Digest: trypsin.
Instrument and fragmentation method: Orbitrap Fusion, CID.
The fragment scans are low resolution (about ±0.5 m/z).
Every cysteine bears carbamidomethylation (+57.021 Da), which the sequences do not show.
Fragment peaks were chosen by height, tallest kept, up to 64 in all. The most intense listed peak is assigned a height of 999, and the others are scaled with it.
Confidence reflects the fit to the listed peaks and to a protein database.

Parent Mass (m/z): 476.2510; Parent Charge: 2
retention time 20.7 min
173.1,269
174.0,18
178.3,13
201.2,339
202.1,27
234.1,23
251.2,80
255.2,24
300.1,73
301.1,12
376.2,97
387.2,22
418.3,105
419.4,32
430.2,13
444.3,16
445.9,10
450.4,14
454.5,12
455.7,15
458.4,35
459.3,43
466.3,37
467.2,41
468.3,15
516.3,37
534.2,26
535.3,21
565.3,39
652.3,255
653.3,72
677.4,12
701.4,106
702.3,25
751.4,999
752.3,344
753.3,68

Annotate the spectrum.
y2 at 234.1 | y4 at 418.3 | y5 at 565.3 | y6 at 652.3 | y7 at 751.4 | y7²⁺ at 376.2 | b2 at 201.2 | b3 at 300.1 | b4 at 387.2 | b5 at 534.2 | b5-H2O at 516.3 | b7-NH3 at 701.4 | a2 at 173.1 | p-H2O²⁺ at 467.2 | y4+i at 419.4 | y6+i at 653.3 | b7-NH3+i at 702.3 | y7+i at 752.3

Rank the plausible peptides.
- TVVSM(ox)PSSK, probability 99%

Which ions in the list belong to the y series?
y2, y4, y5, y6 and y7.

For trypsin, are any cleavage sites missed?
Missed sites: 0.